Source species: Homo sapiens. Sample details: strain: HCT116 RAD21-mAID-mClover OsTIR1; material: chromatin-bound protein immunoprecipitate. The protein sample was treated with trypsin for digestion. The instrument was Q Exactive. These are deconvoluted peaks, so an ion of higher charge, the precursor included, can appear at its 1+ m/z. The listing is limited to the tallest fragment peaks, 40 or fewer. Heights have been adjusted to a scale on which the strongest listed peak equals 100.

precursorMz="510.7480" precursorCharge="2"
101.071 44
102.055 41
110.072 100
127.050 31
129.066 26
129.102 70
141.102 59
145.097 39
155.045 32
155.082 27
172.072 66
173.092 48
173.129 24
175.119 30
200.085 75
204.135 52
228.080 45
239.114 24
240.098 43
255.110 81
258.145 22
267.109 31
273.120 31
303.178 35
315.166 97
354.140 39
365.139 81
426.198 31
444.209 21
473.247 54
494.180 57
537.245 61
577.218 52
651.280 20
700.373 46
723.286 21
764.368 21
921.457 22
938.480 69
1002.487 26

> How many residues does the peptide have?
8 residues long.

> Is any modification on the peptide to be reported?
Yes, record oxidation on M6.

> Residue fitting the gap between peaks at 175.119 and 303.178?
Gap of 128.059 observed, consistent with residue mass 128.059 for glutamine (Q).

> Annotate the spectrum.
175.12: y1 +R, 303.18: y2 +Q, 537.25: y4 +SM(+15.99), 764.37: y6 +NI, 473.25: y4-64, 700.37: y6-64, 239.11: b2-18, 240.10: b2-17, 354.14: b3-17, 101.07: a1

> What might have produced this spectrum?
1. QQNISM(+15.99)QR - 99%

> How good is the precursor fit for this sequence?
From the calculated m/z, 510.7482, an error of -0.4 ppm follows.